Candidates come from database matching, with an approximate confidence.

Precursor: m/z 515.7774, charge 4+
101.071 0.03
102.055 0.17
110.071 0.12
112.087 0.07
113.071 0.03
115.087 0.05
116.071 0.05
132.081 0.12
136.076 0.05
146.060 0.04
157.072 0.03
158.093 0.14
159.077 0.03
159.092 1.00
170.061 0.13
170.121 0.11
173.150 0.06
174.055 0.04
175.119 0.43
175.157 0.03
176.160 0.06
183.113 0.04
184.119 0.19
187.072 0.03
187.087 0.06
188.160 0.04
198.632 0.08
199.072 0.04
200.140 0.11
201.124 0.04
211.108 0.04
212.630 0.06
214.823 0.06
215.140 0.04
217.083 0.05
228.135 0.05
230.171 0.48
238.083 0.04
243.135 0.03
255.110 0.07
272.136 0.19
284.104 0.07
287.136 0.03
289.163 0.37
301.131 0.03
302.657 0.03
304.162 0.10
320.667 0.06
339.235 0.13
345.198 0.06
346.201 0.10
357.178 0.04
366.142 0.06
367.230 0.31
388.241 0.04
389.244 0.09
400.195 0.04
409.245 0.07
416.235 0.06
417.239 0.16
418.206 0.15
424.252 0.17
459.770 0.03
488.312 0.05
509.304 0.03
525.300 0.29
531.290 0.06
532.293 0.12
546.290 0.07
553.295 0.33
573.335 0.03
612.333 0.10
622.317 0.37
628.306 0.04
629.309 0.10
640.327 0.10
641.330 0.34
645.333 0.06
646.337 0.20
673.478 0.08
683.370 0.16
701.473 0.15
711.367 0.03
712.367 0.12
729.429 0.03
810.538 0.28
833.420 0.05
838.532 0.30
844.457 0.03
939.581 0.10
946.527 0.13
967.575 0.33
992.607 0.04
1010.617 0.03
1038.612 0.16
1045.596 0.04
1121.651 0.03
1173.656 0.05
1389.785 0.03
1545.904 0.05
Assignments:
  175.119 y1 +R
  304.162 y2 +E
  546.290 y4 +LE
  701.473 b2 +(tmt)-NK(tmt)
  838.532 b3 +H
  967.575 b4 +E
  1038.612 b5 +A
  158.093 y1-NH3
  287.136 y2-NH3
  1121.651 b6-CH4SO
  673.478 a2
  810.538 a3
  939.581 a4
  1010.617 a5
  102.055 imm. E
  110.071 imm. H
  112.087 imm. R-NH3
  230.171 tag ion
Rank 1: (tmt)-NK(tmt)HEAM(ox)ITDLEER
Confidence: very strong
Other possibilities: nothing close
PTMs: a TMT 6/10/11-plex tag on the N-terminus, a TMT 6/10/11-plex tag on K2 and oxidation on M6 | Formula: C81[13C]8H148N22[15N]2O29S | Monoisotopic mass: 2059.0774 Da | Precursor error: +1.5 ppm | Cleavages seen: 7 of 12 | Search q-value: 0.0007 | Protein match: Myosin-9 (MYH9, P35579) | Position in protein: 1023-1035 | Protein's organism: Homo sapiens | Neutral mass: 2059.080 Da

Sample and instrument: The sample comes from Homo sapiens. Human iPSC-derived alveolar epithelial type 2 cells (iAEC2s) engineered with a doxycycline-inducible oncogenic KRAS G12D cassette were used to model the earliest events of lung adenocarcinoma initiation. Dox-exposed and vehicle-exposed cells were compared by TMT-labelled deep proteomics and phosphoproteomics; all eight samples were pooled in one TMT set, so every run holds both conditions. The sample: strain: iPSC line with NKX2-1 GFP and SFTPC tdTomato reporters; material: iPSC-derived alveolar epithelial type 2 cells; genotype: doxycycline-inducible KRAS G12D in AAVS1; extract: whole proteome; tmt mix: doxycycline vs vehicle. The protease here was trypsin. Instrument for these spectra: Q Exactive HF-X. Fragment m/z values are singly charged equivalents where a charge could be assigned, and as recorded otherwise.